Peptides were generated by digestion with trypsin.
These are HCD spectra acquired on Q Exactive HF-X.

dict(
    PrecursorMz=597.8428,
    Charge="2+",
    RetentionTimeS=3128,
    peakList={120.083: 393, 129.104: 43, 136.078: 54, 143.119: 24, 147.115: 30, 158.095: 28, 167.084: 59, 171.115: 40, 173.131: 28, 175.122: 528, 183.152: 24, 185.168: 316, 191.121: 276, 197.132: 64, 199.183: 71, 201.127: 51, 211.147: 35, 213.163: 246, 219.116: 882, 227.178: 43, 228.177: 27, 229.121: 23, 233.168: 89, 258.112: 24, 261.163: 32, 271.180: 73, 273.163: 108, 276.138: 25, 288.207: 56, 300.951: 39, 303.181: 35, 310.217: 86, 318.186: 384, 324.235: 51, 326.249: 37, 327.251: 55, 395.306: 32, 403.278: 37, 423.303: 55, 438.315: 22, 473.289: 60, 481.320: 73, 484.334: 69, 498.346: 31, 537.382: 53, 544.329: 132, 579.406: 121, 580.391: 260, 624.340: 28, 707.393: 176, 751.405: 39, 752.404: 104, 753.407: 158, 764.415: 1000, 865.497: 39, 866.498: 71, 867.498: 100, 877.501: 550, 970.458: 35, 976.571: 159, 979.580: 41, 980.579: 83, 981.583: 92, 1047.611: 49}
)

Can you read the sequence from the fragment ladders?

The neutral mass of the precursor (m/z 597.8428, 2+) is 1193.671 Da.

y ions in order from the C-terminus, measured from water plus a proton (19.018):
y1 175.122: +156.104 = R
y2 288.207: +113.085 = L/I
y4 473.289: +185.082 = perhaps A + N, or G + Q (order unknown)
y5 544.329: +71.040 = A
y6 707.393: +163.064 = Y
y7 764.415: +57.022 = G
y8 877.501: +113.086 = L/I
y9 976.571: +99.070 = V
y10 1047.611: +71.040 = A
Last y ion to MH+: 147.07 = F

Take a proton (1.007) as the start and read the b series from the N-terminus:
b2 219.116: +218.109 = perhaps A + F (order unknown)
b3 318.186: +99.070 = V

Together the steps give FAVLGYA{185.082}LR, with each open stretch written as its mass. Each L may be isoleucine.

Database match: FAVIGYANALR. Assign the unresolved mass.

- NA: calculated 185.080, observed 185.082
Calculated mass 1193.656 Da; observed 1193.671 Da.

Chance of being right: 0.99
Peak annotations:
| m/z | ion |
|---|---|
| 764.415 | y7 |
| 219.116 | b2 |
| 877.501 | y8 |
| 175.122 | y1 |
| 120.083 | Imm-F |
| 318.186 | b3 |
| 185.168 | int VI-28 |
| 191.121 | a2 |
| 213.163 | int VI |
| 707.393 | y6 |
| 976.571 | y9 |
| 544.329 | y5 |
| 271.180 | y2-17 |
| 473.289 | y4 |
| 288.207 | y2 |
| 136.078 | Imm-Y |
| 1047.611 | y10 |
| 171.115 | int AV |
| 158.095 | y1-17 |
| 143.119 | int AV-28 |